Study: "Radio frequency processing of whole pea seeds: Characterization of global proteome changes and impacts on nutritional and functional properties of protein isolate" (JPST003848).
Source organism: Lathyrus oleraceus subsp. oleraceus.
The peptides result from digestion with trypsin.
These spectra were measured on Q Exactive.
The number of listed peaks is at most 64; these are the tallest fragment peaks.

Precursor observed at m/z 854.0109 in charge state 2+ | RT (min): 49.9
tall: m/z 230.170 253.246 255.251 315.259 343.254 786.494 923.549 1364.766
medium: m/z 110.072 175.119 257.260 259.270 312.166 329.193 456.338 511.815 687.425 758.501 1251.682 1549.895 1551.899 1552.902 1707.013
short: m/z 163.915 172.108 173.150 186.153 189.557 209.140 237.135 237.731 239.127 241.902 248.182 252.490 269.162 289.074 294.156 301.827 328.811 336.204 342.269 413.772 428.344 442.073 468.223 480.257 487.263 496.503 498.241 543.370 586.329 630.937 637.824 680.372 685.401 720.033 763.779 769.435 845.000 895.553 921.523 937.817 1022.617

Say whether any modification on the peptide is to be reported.
Yes. The peptide carries the following: a TMT 6/10/11-plex tag on the N-terminus.

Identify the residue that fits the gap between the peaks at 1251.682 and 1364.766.
Delta = 113.084; match: leucine or isoleucine (L/I) (residue mass 113.084).

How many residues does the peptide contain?
15 residues.

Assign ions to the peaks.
{"175.119": "y1", "329.193": "y3", "487.263": "y5", "586.329": "y6", "685.401": "y7", "921.523": "y9", "1251.682": "y13", "1364.766": "y14", "343.254": "b1", "456.338": "b2", "543.370": "b3", "687.425": "b5", "786.494": "b6", "923.549": "b7", "1022.617": "b8", "511.815": "b8^2", "312.166": "y3-17", "315.259": "a1", "428.344": "a2", "758.501": "a6", "895.553": "a7", "845.000": "parent-18^2", "1707.013": "parent", "209.140": "internal VH-28", "237.135": "internal VH", "294.156": "internal GVH", "336.204": "internal VHV", "110.072": "Imm-H", "230.170": "tag ion"}

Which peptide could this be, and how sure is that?
(tmt)-ILSSGVHVVVGTPGR
Probability: 99%

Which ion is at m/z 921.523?
Peak at m/z 921.523, assigned y9: the last 9 residues (HVVVGTPGR), charge 1+.

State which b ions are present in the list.
b1, b2, b3, b5, b6, b7 and b8.